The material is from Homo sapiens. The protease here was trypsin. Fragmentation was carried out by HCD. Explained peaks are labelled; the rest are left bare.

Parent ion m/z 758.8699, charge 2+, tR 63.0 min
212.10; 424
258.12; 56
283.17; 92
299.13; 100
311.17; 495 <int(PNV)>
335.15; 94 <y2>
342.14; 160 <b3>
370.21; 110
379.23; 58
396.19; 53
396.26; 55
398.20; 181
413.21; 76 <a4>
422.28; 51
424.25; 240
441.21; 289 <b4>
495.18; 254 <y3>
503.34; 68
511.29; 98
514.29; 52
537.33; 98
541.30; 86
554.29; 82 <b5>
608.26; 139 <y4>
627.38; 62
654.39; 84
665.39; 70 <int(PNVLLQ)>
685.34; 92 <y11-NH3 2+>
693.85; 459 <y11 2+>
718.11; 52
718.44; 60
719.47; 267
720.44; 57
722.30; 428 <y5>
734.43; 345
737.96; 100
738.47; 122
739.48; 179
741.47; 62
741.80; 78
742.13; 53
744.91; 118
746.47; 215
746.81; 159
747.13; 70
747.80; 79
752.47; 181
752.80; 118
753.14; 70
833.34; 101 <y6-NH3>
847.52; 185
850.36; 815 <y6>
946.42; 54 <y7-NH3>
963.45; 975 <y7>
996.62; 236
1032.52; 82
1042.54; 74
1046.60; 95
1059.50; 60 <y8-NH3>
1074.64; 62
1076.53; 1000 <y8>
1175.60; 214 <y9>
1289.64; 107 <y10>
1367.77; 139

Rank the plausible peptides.
(carb)-SPNVLLQNLC(cam)C(cam)R, firm

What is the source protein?
Gamma-tubulin complex component 3 (TUBGCP3, Q96CW5), residues 8 to 19.

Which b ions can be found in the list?
b3, b4 and b5.